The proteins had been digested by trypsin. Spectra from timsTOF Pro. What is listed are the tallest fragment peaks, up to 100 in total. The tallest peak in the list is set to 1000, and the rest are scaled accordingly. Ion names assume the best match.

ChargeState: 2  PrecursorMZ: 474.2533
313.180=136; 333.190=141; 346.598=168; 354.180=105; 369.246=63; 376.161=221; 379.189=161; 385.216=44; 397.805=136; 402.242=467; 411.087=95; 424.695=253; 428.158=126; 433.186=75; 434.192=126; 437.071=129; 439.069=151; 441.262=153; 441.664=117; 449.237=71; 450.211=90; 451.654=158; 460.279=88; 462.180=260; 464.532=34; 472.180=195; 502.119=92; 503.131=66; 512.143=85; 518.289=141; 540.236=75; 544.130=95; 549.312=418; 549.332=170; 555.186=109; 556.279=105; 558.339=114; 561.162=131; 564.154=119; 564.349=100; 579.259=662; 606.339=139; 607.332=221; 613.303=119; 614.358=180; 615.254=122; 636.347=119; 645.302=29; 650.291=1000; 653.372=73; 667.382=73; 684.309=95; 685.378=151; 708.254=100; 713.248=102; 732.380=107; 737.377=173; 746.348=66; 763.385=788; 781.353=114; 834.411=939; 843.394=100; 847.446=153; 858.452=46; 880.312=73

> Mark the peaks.
y4+ 450.211; y5+ 579.259; y6+ 650.291; y7+ 763.385; y8+ 834.411; b4+ 369.246; y3-NH3+ 376.161; y4-NH3+ 433.186; y7-NH3+ 746.348

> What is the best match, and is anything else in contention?
IALAEGSMR
Certainty: 99%